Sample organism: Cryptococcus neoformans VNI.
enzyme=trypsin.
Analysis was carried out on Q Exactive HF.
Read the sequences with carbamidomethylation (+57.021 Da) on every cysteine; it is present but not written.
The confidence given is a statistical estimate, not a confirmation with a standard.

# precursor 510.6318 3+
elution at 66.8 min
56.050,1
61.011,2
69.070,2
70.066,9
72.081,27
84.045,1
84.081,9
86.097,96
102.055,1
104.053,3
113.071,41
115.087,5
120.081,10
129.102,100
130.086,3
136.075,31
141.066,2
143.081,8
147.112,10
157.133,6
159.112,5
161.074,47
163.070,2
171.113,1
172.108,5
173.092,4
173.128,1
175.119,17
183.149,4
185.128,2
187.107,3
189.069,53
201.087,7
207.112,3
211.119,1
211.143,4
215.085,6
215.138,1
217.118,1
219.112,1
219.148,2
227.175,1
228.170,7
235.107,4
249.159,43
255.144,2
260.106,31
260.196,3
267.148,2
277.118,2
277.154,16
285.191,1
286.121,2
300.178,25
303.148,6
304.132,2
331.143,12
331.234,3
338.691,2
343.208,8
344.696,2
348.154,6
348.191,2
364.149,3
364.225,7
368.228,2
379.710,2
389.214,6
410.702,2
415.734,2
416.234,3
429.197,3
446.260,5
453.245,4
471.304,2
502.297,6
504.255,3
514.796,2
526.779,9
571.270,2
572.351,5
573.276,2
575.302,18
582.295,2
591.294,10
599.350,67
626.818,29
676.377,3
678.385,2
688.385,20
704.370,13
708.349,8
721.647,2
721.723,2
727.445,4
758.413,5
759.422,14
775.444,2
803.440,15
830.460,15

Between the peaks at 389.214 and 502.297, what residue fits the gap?
Between the peaks lies a gap of 113.083, matching leucine or isoleucine (L/I), for which the residue mass is 113.084.

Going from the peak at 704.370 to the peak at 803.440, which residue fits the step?
Difference 99.070, in line with valine (V) (residue mass 99.068).

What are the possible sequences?
ARFESIVKPLVDR 99%

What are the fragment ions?
70.066 imm P | 72.081 imm V | 84.045 imm E-H2O | 84.081 imm K-NH3 | 86.097 imm L/I | 102.055 imm E | 120.081 imm F | 175.119 y1+ | 211.119 b2-NH3+ | 300.178 y5++ | 364.149 internal FES | 364.225 y6++ | 389.214 y3+ | 502.297 y4+ | 504.255 b4+ | 514.796 b9++ | 573.276 b5-H2O+ | 599.350 y5+ | 676.377 a6+ | 678.385 b12++ | 704.370 b6+ | 727.445 y6+ | 775.444 a7+ | 803.440 b7+
Probably mixed in: IYAEFFGETKPAR, charge 3, m/z 510.26; its peaks: 277.154 b2+ | 343.208 y3+ | 348.191 b3+ | 471.304 y4+ | 572.351 y5+ | 758.413 y7+